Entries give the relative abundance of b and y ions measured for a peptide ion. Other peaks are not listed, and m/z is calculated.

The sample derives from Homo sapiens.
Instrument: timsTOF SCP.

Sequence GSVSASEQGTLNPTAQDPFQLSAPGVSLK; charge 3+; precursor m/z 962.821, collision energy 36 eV
260.197|41 = y2
331.161|41 = b4
347.229|58 = y3
402.198|26 = b5
489.230|7 = b6
500.295|49 = y10++
503.319|38 = y5
600.372|100 = y6
618.273|26 = b7
622.356|55 = y12++
671.409|47 = y7
679.869|18 = y13++
743.899|57 = y14++
746.332|33 = b8
758.441|64 = y8
779.417|47 = y15++
803.353|29 = b9
871.525|42 = y9
878.467|46 = y17++
904.401|15 = b10
935.489|42 = y18++
992.031|35 = y19++
999.583|40 = y10
1017.485|44 = b11
1071.066|39 = y21++
1131.528|28 = b12
1243.132|49 = y24++
1243.704|28 = y12

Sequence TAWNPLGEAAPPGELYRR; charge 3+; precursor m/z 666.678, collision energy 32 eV
359.171|56 = b3
397.219|31 = y6++
473.214|32 = b4
494.272|33 = y8++
494.283|16 = y3
529.791|39 = y9++
565.309|39 = y10++
629.831|53 = y11++
658.341|65 = y12++
683.351|27 = b6
714.883|32 = y13++
740.373|24 = b7
763.410|100 = y14++
820.431|40 = y15++
913.471|10 = y16++

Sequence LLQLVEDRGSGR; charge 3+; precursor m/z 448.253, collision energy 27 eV
227.175|3 = b2
232.140|4 = y2
266.651|6 = y5++
319.172|4 = y3
324.165|9 = y6++
355.234|3 = b3
376.194|9 = y4
388.686|9 = y7++
438.220|26 = y8++
468.318|3 = b4
494.762|50 = y9++
532.295|7 = y5
558.791|100 = y10++
567.386|3 = b5
615.333|49 = y11++
647.322|6 = y6
776.365|6 = y7
875.433|4 = y8
988.517|3 = y9

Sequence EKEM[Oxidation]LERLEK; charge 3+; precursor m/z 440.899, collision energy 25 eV
388.678|42 = b6++
467.755|89 = y7++
523.271|48 = b8++
532.276|100 = y8++
534.223|34 = b4
596.324|60 = y9++
776.349|46 = b6

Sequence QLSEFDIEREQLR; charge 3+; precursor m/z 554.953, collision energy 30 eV
415.728|61 = y6++
472.270|60 = y7++
529.783|100 = y8++
545.304|37 = y4
603.317|67 = y9++
711.355|37 = y11++
767.897|97 = y12++

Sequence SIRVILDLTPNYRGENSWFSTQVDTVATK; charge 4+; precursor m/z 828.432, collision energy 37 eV
481.761|92 = y9++
506.314|79 = b9++
519.314|65 = y5
634.341|18 = y6
733.409|45 = y7
861.468|79 = y8
910.572|59 = b8
921.497|80 = b16++
962.515|100 = y9
1011.620|92 = b9
1049.547|65 = y10

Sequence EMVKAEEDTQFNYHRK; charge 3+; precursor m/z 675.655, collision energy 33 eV
261.090|56 = b2
303.214|100 = y2
496.757|84 = y7++
717.379|17 = y5
769.355|7 = y12++
817.376|13 = b7
833.403|86 = y13++
864.448|31 = y6
882.937|82 = y14++
932.403|50 = b8